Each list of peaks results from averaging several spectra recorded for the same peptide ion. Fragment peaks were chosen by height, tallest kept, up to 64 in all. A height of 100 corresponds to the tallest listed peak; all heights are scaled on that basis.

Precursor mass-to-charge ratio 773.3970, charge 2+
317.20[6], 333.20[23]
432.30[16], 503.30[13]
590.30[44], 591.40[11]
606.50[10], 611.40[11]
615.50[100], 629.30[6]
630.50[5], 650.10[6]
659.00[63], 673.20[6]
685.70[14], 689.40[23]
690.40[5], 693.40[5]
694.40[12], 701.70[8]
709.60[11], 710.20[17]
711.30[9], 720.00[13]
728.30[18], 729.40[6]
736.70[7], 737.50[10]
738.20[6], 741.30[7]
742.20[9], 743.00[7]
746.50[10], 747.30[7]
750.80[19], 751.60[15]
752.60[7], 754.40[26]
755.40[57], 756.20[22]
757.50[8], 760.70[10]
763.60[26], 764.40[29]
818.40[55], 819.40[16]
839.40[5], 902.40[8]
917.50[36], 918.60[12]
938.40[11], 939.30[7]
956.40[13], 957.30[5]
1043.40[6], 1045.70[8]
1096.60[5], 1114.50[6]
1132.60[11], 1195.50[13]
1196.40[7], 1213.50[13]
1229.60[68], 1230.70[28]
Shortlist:
1) ASASPSQVEVSAVASR 99%
Modified residues: none
Elemental formula: C63H108N20O25
Calculated mass: 1544.7794 Da
Explained intensity: 66%
Assignments: 333.20 y3 +ASR; 432.30 y4 +V; 503.30 y5 +A; 590.30 y6 +S; 689.40 y7 +V; 818.40 y8 +E; 917.50 y9 +V; 1132.60 y11 +SQ; 1229.60 y12 +P; 615.50 y12(2+); 659.00 y13(2+) +S; 694.40 y14(2+) +A; 317.20 b4; 629.30 b7 +PSQ; 728.30 b8 +V; 956.40 b10 +EV; 1043.40 b11 +S; 1114.50 b12 +A; 1213.50 b13 +V; 606.50 y12-H2O(2+); 611.40 b7-H2O; 839.40 b9-H2O; 938.40 b10-H2O; 1096.60 b12-H2O; 1195.50 b13-H2O; 764.40 precursor-H2O(2+); 591.40 y6+i; 690.40 y7+i; 729.40 b8+i; 819.40 y8+i; 918.60 y9+i; 939.30 b10-H2O+i; 957.30 b10+i; 1196.40 b13-H2O+i; 1230.70 y12+i

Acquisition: organism=Rattus norvegicus. Dissociation method: CID. The fragment scans are low resolution (about ±0.5 m/z).